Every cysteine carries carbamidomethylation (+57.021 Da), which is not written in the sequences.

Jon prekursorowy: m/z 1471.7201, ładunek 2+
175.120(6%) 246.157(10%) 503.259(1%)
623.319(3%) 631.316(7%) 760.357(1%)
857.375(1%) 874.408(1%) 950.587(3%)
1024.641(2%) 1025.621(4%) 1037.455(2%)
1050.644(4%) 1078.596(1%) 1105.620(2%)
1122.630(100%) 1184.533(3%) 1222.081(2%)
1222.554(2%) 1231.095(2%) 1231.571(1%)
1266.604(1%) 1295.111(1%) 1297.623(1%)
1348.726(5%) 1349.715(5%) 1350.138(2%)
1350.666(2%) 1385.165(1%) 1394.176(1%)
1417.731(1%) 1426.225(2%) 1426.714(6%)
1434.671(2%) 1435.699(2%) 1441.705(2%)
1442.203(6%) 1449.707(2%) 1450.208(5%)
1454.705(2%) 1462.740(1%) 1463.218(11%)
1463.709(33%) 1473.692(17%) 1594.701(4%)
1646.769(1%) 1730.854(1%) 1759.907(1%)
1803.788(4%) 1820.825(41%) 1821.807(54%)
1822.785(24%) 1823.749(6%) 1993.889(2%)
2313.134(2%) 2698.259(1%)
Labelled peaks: 175.120 [y1], 246.157 [y2], 503.259 [y4], 631.316 [y5], 760.357 [y6], 874.408 [y7], 1037.455 [y8], 1184.533 [y9], 1297.623 [y10], 1434.671 [y11], 1594.701 [y12], 1820.825 [y14], 950.587 [b9], 1122.630 [b11], 1348.726 [b13], 857.375 [y7-17], 1803.788 [y14-17], 1222.081 [y20-17^2], 2698.259 [y23-18], 1350.138 [y23-17^2], 1105.620 [b11-17], 1463.218 [p-17^2], 1463.709 [p-17^2 isotope]
Assignment: LIQGAPTIRGDPECHLFYNEQQEAR
Posterior probability: 0.99
Not ruled out: none in contention
Mods: only the fixed ones
Monoisotopic mass: 2941.4141 Da
Error: +3.9 ppm
Matched intensity: 60%
Backbone bonds with an ion: 13 of 24
Protein's organism: Homo sapiens
Residues the ladder does not order: L1-R9, G10-D11, P12-E13, Q22-E23

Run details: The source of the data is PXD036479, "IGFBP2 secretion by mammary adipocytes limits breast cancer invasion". The origin of the sample is Homo sapiens. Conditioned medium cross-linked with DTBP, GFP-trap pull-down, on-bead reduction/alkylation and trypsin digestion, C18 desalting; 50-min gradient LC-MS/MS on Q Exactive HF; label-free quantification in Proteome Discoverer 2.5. The sample: material: conditioned medium; extract: GFP-trap immunoprecipitation after DTBP cross-linking. Proteolysis was carried out with trypsin. Tandem mass spectra were obtained on Q Exactive HF by means of HCD fragmentation.